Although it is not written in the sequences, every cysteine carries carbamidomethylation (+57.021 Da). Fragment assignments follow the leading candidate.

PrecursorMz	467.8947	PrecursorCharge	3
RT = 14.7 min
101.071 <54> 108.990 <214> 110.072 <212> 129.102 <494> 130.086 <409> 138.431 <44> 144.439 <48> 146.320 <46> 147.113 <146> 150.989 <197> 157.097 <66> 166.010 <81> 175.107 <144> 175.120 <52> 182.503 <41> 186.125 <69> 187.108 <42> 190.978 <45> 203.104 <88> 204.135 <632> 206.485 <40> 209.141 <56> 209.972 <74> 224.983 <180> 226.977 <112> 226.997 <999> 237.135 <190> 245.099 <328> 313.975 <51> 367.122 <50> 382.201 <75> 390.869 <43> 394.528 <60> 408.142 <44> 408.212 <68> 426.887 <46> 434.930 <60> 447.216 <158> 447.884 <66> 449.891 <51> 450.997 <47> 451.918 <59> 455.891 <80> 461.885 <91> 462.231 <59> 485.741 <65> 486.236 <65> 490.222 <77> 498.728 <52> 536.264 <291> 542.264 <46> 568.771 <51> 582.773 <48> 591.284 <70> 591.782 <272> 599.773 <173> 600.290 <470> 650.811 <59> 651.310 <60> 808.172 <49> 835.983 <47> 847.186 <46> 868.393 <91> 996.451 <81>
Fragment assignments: imm. Q (101.071), imm. H (110.072), y1-H2O (129.102), y1-NH3 (130.086), y1 (147.113), a2 (175.107), y2-H2O (186.125), y2-NH3 (187.108), b2 (203.104), y2 (204.135), y8-H2O++ (408.212), y5 (447.216), precursor-H2O+++ (461.885), y9++ (485.741), y10++ (536.264), b10++ (542.264), y11-H2O++ (591.284), y11-NH3++ (591.782), b11++ (599.773), y11++ (600.290), y12++ (650.811), y12++ isotope (651.310)
Candidate: TTQTHRETAGDGK [high, 99%]
Mods: none
Explained intensity: 49%
Taxon: Homo sapiens
Precursor neutral mass: 1400.662 Da
Order not shown by the fragments: H5-T8, A9-G10

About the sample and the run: The sample is from Homo sapiens. Sample conditions: strain: HCC1143; material: cells; extract: HLA class I bound peptides (immunoprecipitation); method: Q Exactive. Fragmentation technique: HCD.